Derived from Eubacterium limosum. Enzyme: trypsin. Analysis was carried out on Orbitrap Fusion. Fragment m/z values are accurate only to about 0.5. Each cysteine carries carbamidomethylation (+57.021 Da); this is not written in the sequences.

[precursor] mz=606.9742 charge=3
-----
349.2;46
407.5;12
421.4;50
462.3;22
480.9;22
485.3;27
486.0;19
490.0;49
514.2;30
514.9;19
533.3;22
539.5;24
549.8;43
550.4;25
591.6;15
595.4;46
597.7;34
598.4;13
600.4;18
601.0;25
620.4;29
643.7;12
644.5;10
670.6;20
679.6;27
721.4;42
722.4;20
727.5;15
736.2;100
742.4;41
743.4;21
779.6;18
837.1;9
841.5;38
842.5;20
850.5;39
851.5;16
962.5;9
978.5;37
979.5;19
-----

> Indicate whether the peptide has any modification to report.
Nope.

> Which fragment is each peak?
349.2 [y3+], 462.3 [y4+], 533.3 [y5+], 620.4 [y6+], 721.4 [y7+], 850.5 [y8+], 978.5 [y9+], 490.0 [y9++], 539.5 [y10++], 742.4 [b7+], 841.5 [b8+], 421.4 [b8++], 485.3 [b9++], 549.8 [b10++], 600.4 [b11++], 643.7 [b12++], 679.6 [b13++], 736.2 [b14++], 837.1 [b16++], 480.9 [y9-H2O++], 591.6 [b11-H2O++], 670.6 [b13-H2O++], 779.6 [b15++ or y15-H2O++], 722.4 [y7+ isotope], 743.4 [b7+ isotope], 842.5 [b8+ isotope], 851.5 [y8+ isotope], 979.5 [y9+ isotope]

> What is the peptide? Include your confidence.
{"NEKGEALVQETSAISDK": 0.99}